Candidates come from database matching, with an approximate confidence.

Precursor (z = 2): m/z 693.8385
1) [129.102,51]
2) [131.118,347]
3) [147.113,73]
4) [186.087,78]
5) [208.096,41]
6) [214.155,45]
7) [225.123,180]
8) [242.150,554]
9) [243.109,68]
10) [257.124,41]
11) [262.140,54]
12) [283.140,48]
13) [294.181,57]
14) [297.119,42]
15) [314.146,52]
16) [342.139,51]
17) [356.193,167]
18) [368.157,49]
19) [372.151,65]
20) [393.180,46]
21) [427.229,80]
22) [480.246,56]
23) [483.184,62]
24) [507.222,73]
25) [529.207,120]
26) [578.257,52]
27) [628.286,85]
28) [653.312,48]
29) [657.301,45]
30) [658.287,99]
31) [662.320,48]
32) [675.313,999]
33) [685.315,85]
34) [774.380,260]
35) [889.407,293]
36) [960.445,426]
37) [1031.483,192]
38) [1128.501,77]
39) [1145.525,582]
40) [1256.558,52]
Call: LQNAADVPANMDK (0.99)
Molecular formula: C57H95N17O21S
Calculated mass: 1385.6609 Da
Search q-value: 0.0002
From protein: Cytosolic purine 5'-nucleotidase (Nt5c2, D3ZMY7)
Residues: 9-21
Organism: Rattus norvegicus
Measured neutral mass: 1385.662 Da
Residues the ladder does not order: L1-Q2
Matched peaks: 147.113: y1 +K, 262.140: y2 +D, 393.180: y3 +M, 507.222: y4 +N, 578.257: y5 +A, 675.313: y6 +P, 774.380: y7 +V, 889.407: y8 +D, 960.445: y9 +A, 1031.483: y10 +A, 1145.525: y11 +N, 242.150: b2 +LQ, 356.193: b3 +N, 427.229: b4 +A, 129.102: y1-18, 657.301: y6-18, 658.287: y6-17, 1128.501: y11-17, 1256.558: y12-17, 628.286: y12-18(2+), 225.123: b2-17, 214.155: a2, 186.087: internal-NA, 243.109: internal-QN, 257.124: internal-NAA, 283.140: internal-PAN, 314.146: internal-QNA, 372.151: internal-NAAD, 529.207: internal-PANMD

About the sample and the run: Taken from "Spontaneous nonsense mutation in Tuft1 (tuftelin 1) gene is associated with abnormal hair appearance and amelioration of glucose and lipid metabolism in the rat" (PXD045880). The sample material stems from Rattus norvegicus. Digestion was done with trypsin. Tandem mass spectra were obtained on Orbitrap Exploris 480 by means of HCD fragmentation.